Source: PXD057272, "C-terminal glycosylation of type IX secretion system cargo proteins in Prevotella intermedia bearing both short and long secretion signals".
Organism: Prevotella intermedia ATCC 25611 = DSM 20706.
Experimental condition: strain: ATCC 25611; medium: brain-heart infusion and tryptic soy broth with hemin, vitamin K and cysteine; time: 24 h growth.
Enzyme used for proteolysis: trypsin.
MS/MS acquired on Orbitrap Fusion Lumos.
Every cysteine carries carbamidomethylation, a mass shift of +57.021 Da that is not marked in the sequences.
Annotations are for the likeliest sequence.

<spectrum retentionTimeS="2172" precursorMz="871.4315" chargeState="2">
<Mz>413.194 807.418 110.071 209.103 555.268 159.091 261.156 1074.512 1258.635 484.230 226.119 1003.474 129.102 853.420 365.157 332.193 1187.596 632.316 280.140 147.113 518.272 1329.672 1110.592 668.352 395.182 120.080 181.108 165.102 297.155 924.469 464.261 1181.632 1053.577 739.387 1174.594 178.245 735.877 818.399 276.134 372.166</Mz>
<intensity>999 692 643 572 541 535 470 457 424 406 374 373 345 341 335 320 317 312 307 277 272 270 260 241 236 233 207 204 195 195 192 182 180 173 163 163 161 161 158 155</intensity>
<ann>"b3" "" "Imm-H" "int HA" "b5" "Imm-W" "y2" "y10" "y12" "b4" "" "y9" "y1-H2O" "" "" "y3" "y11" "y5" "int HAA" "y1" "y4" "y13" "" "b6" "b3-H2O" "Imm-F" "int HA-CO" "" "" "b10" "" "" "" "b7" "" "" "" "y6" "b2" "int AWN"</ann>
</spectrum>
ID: FQHAALAGGAWNWANK (99%)
PTMs: none | Molecular formula: C81H112N24O20 | Mass error: -0.0 ppm | Explained intensity: 74% | Bonds covered: 12 of 15 | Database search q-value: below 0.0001 | Order not fixed by the main ion series: F1-Q2, G8-A10